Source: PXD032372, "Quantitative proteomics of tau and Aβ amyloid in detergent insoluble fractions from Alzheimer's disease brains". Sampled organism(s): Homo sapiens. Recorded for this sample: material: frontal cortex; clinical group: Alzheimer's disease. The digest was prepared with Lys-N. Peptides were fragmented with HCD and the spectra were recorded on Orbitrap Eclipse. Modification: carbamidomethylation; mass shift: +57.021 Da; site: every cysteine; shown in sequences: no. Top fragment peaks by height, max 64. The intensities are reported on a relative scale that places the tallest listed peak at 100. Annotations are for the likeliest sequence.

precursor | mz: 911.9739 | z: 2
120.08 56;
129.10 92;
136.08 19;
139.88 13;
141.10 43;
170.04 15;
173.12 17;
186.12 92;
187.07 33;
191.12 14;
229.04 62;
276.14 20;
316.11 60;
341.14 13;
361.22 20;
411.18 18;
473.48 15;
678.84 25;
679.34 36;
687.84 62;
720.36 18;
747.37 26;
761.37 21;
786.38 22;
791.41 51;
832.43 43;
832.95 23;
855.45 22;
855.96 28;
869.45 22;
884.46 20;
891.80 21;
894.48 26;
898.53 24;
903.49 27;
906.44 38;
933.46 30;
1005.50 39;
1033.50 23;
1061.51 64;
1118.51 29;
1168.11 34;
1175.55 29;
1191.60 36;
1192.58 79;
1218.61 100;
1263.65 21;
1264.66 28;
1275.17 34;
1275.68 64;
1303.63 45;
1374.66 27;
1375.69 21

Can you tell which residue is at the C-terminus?
Leucine or isoleucine [L/I].

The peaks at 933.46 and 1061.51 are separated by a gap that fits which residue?
Gap: 128.05 | Match: glutamine (Q) | Residue mass: 128.06

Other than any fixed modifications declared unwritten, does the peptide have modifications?
The answer is yes: acetylation on the N-terminus.

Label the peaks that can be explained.
120.08: Imm-F, 187.07: b2, 276.14: internal AFG, 316.11: b3, 411.18: b4-H2O, 678.84: b13-H2O++, 679.34: b13-NH3++, 687.84: b13++, 761.37: b14++, 786.38: b7, 933.46: b8, 1033.50: a9, 1061.51: b9, 1118.51: b10, 1175.55: b11, 1303.63: b12, 1374.66: b13

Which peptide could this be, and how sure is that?
[Acetyl]-SGELSNRFQGGKAFGLL
P(correct): 0.99

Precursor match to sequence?
Error -2.2 ppm vs. calculated m/z 911.9759.

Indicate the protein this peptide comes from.
Allograft inflammatory factor 1-like (AIF1L, Q9BQI0), residues 2 to 18.

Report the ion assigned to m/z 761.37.
mz=761.37; ion=b14++; description=the first 14 residues (SGELSNRFQGGKAF), charge 2+

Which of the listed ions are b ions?
b2, b3, b7, b8, b9, b10, b11, b12, b13 and b14.